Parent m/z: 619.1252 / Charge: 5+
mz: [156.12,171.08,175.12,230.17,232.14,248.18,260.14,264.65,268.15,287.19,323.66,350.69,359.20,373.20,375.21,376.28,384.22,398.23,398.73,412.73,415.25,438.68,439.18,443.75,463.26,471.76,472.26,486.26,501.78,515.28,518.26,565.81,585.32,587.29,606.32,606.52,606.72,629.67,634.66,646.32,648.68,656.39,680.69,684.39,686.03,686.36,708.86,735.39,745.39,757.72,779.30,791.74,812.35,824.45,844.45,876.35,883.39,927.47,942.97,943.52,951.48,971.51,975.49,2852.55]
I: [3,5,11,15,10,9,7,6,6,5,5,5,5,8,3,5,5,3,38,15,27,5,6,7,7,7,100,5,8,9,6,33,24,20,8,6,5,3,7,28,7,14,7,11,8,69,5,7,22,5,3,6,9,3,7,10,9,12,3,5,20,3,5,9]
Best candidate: [TMT6plex]-GQP[Oxidation]GVM[Oxidation]GFP[Oxidation]GP[Oxidation]K[TMT6plex]GNDGAP[Oxidation]GK[TMT6plex]NGER 75% / anything else 25%
Identified fragments:
y1: 175.12
cleaved tag: 230.17
b1: 287.19
b2-NH3: 398.23
b2: 415.25
y7^2: 501.78
y9^2: 565.81
b4: 585.32
precursor-CH4SO^5: 606.32
precursor-CH4SO^5+i: 606.52
precursor-CH4SO^5+2i: 606.72
y14^3: 629.67
y15^3: 648.68
a5: 656.39
b5: 684.39
y16^3: 686.36
y12^2: 708.86
y17^3: 735.39
b7-CH4SO: 824.45
b8-CH4SO: 971.51

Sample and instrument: organism=Homo sapiens. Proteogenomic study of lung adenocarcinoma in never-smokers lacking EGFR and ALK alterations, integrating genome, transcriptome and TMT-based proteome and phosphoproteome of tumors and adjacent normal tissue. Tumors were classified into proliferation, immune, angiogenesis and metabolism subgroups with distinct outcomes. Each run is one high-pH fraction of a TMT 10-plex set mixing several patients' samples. Sample conditions: material: lung tissue; clinical group: never-smoker lung adenocarcinoma without EGFR or ALK alteration; extract: tryptic peptides, high-pH reversed-phase fraction, global proteome; fraction: 1. Digestion: trypsin. Setup: Q Exactive, HCD.